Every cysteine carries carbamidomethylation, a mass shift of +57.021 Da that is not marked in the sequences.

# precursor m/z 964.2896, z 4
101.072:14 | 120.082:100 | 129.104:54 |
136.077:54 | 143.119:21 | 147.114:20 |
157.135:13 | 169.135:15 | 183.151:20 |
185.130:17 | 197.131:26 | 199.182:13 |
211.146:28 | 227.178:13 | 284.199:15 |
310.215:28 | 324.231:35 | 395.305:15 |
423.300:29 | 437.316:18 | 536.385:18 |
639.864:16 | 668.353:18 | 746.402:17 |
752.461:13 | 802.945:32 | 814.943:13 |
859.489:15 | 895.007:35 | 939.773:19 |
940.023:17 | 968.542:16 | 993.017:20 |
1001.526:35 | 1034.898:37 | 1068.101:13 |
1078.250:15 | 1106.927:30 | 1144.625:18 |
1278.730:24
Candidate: VPLLLSEPINIIDALEM(+15.99)RDAVEKPQEFTIVAFVK, 60%; or anything else, 40%
Peaks accounted for: 147.114 is y1, 1278.730 is y11, 639.864 is y11^2, 1034.898 is y27^3, 1106.927 is y29^3, 1144.625 is y30^3, 197.131 is b2, 310.215 is b3, 423.300 is b4, 536.385 is b5, 752.461 is b7, 129.104 is y1-H2O, 169.135 is a2, 395.305 is a4, 157.135 is internal AL-CO, 183.151 is internal PL-CO, 185.130 is internal AL, 199.182 is internal LL-CO, 211.146 is internal PL, 227.178 is internal LL, 284.199 is internal IVA, 324.231 is internal PLL, 437.316 is internal PLLL, 101.072 is imm Q, 120.082 is imm F

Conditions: Species sampled: Homo sapiens. Experimental condition: material: blood plasma; clinical group: obesity; extract: undepleted plasma digest. Proteins were cut into peptides with trypsin. Ion dissociation was performed by HCD.